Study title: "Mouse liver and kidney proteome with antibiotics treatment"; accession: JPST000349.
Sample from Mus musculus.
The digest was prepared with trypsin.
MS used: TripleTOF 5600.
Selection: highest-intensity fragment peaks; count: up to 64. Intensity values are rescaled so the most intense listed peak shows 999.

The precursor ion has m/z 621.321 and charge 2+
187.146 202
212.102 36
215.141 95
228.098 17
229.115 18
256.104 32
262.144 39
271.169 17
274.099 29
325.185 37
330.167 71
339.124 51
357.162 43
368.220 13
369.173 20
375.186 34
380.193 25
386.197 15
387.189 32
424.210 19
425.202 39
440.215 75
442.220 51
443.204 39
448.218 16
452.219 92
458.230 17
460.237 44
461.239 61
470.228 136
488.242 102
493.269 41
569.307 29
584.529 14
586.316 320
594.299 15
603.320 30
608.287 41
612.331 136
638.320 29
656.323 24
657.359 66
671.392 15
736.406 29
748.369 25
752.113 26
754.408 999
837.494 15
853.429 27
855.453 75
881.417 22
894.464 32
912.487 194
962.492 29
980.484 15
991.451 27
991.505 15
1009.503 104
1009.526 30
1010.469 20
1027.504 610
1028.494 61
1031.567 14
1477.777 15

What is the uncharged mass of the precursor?
With 1.00728 as the proton mass, (m/z − 1.00728) × 2 = 1240.627 Da.

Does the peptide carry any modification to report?
No, nothing to report.

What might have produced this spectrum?
1. TLDGTPAPNIDK, probability 99%

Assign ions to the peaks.
a2 187.146; internal-PN 212.102; b2 215.141; y2 262.144; b3 330.167; b4-H2O 369.173; internal-PAPN 380.193; b4 387.189; internal-PNID 440.215; b5-H2O 470.228; b5 488.242; y5 586.316; b7-H2O 638.320; b7 656.323; y6 657.359; y7-H2O 736.406; y7 754.408; y8 855.453; y9-H2O 894.464; y9 912.487; b10-H2O 962.492; y10-H2O 1009.503; y10-NH3 1010.469; y10 1027.504

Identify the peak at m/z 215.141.
The m/z 215.141 peak is b2, meaning the first 2 residues (TL), charge 1+.

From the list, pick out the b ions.
b2, b3, b4, b5 and b7.